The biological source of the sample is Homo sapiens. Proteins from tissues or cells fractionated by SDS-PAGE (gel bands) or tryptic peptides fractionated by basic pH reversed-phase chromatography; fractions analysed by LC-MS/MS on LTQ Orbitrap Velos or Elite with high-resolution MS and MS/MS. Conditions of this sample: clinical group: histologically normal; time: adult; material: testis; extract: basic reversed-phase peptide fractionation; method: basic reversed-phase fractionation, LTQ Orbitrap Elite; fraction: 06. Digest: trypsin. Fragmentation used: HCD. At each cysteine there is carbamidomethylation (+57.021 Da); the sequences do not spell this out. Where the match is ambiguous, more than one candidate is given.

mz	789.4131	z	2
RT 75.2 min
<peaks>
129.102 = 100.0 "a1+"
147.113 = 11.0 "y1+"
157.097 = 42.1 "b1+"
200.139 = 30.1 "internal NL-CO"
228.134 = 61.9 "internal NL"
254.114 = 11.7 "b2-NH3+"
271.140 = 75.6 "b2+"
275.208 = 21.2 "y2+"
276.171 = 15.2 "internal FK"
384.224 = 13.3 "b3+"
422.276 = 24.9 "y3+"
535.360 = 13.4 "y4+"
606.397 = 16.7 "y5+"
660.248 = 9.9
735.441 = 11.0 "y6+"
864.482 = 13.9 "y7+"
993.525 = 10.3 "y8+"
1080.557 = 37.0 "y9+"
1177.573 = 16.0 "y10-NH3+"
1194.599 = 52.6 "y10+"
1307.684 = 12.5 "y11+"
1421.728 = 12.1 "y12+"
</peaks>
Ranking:
#1 (carb)-INLNSEEEALFKK | 0.99
PTMs: carbamylation on the N-terminus
Formula: C69H112N18O24
Monoisotopic mass: 1576.8097 Da
Error: +1.2 ppm
Share of listed intensity explained: 98%
Bonds covered: 12 of 12
Protein match: L-lactate dehydrogenase C chain (LDHC, P07864)
Residues: 306-318
Species: Homo sapiens
Measured neutral mass: 1576.812 Da
Stretches of unproven order: none